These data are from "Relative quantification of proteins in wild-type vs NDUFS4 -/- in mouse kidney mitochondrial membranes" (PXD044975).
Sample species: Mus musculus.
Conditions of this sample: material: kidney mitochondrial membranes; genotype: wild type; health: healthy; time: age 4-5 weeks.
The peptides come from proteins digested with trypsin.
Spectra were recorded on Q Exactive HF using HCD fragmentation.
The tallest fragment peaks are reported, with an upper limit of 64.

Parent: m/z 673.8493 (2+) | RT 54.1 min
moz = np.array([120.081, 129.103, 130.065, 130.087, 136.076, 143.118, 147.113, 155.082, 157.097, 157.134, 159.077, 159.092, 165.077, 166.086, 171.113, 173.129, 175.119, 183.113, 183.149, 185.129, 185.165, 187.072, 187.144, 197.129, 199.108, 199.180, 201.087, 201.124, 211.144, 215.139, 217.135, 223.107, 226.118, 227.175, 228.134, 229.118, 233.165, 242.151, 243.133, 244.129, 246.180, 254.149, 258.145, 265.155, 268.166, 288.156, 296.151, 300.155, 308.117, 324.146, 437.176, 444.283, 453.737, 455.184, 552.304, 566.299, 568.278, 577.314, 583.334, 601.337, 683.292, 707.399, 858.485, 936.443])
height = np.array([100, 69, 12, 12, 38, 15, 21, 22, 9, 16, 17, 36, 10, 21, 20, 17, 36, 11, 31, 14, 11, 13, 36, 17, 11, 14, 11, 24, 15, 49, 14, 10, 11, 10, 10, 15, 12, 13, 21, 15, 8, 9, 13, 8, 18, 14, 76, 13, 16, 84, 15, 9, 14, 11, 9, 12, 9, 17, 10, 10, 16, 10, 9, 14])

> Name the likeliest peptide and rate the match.
HWMLDKLTGVF - 0.99

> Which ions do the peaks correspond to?
ion	m/z
immonium F	120.081
immonium W	159.092
y(1)	166.086
internal TGV	258.145
y(2)	265.155
a(2)	296.151
b(2)	324.146
b(3)-18	437.176
b(7)-18^2	453.737
b(3)	455.184
b(4)	568.278
b(5)	683.292